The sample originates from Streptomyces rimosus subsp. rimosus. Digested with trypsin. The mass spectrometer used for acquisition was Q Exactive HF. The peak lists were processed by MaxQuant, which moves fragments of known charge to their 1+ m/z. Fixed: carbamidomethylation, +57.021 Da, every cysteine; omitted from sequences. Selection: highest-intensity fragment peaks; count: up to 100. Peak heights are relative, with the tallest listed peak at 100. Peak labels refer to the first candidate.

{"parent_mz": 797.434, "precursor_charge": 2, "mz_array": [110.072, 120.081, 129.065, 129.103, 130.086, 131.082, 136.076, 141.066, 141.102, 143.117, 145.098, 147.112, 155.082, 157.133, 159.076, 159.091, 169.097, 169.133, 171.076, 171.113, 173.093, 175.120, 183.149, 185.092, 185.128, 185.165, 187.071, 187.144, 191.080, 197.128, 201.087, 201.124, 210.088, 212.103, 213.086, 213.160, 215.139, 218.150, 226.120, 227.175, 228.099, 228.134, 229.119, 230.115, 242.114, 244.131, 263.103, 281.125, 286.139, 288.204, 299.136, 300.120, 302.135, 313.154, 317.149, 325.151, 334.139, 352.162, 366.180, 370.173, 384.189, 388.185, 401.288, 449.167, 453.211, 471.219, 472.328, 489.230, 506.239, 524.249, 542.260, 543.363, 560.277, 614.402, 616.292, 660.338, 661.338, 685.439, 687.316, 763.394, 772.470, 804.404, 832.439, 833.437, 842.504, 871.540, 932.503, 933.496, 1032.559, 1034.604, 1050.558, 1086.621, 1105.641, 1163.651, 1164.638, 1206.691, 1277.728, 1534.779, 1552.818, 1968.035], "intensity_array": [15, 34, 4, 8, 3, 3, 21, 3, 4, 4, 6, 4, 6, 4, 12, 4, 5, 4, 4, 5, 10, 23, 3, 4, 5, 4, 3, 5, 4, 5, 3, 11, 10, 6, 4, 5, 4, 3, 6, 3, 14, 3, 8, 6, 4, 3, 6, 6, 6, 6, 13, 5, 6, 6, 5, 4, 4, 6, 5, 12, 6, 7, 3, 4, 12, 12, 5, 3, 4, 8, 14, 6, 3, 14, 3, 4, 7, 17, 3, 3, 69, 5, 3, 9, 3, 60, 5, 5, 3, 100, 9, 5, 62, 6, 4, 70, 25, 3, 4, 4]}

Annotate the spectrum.
175.120 y1 +R; 288.204 y2 +L; 401.288 y3 +L; 472.328 y4 +A; 543.363 y5 +A; 614.402 y6 +A; 685.439 y7 +A; 772.470 y8 +S; 871.540 y9 +V; 1034.604 y10 +Y; 1105.641 y11 +A; 1206.691 y12 +T; 1277.728 y13 +A; 159.076 b2 +GT; 317.149 b4 +SA; 388.185 b5 +A; 489.230 b6 +T; 141.066 b2-H2O; 228.099 b3-H2O; 299.136 b4-H2O; 370.173 b5-H2O; 471.219 b6-H2O; 542.260 b7-H2O; 131.082 a2; 145.098 int(AT-CO); 155.082 int(AT-H2O); 157.133 int(AL-CO); 173.093 int(AT); 185.128 int(AL); 212.103 int(SAA-H2O); 226.120 int(AAT-H2O); 227.175 int(LL); 230.115 int(SAA); 244.131 int(AAT); 136.076 imm(Y)

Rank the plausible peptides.
* GTSAATAYVSAAAALLR	firm, 99%

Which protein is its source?
Thermophilic serine proteinase (SRIMR7_15125, A0ABY3Z4W2), residues 249 to 265.

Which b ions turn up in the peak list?
b2, b4, b5 and b6.

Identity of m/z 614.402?
The peak at m/z 614.402 belongs to y6, i.e. the last 6 residues (AAALLR), charge 1+.